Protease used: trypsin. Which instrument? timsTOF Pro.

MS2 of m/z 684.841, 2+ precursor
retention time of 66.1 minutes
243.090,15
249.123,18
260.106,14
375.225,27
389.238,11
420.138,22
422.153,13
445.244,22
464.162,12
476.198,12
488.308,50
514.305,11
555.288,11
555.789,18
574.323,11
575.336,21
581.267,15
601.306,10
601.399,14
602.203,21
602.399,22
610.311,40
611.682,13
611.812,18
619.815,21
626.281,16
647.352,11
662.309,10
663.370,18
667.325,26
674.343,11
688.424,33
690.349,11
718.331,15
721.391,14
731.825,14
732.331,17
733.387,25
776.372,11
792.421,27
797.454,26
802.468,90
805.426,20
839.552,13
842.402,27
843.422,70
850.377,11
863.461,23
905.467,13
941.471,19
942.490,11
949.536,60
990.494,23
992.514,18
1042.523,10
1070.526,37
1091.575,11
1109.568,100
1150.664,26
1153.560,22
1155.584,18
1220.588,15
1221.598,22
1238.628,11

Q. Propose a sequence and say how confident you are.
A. MQC[+57.0215]FNSLLDIK [0.99]

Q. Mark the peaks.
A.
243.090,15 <?>
249.123,18 <?>
260.106,14 <b2>
375.225,27 <y3>
389.238,11 <?>
420.138,22 <b3>
422.153,13 <C[+57.0215]FN internal>
445.244,22 <?>
464.162,12 <?>
476.198,12 <?>
488.308,50 <y4>
514.305,11 <?>
555.288,11 <y9(2+)>
555.789,18 <?>
574.323,11 <?>
575.336,21 <?>
581.267,15 <?>
601.306,10 <?>
601.399,14 <y5>
602.203,21 <?>
602.399,22 <?>
610.311,40 <y10-18(2+)>
611.682,13 <?>
611.812,18 <?>
619.815,21 <?>
626.281,16 <?>
647.352,11 <?>
662.309,10 <?>
663.370,18 <?>
667.325,26 <?>
674.343,11 <?>
688.424,33 <y6>
690.349,11 <?>
718.331,15 <?>
721.391,14 <?>
731.825,14 <?>
732.331,17 <?>
733.387,25 <?>
776.372,11 <?>
792.421,27 <?>
797.454,26 <?>
802.468,90 <y7>
805.426,20 <?>
839.552,13 <?>
842.402,27 <?>
843.422,70 <?>
850.377,11 <?>
863.461,23 <?>
905.467,13 <?>
941.471,19 <?>
942.490,11 <?>
949.536,60 <y8>
990.494,23 <?>
992.514,18 <?>
1042.523,10 <?>
1070.526,37 <?>
1091.575,11 <?>
1109.568,100 <y9>
1150.664,26 <?>
1153.560,22 <?>
1155.584,18 <?>
1220.588,15 <y10-17>
1221.598,22 <?>
1238.628,11 <?>
Probable second peptide in the scan: EFVEAAFQEIGK (2+, m/z 684.35): 574.32 [y5], 721.39 [y6], 792.42 [y7], 863.46 [y8], 1091.58 [y10]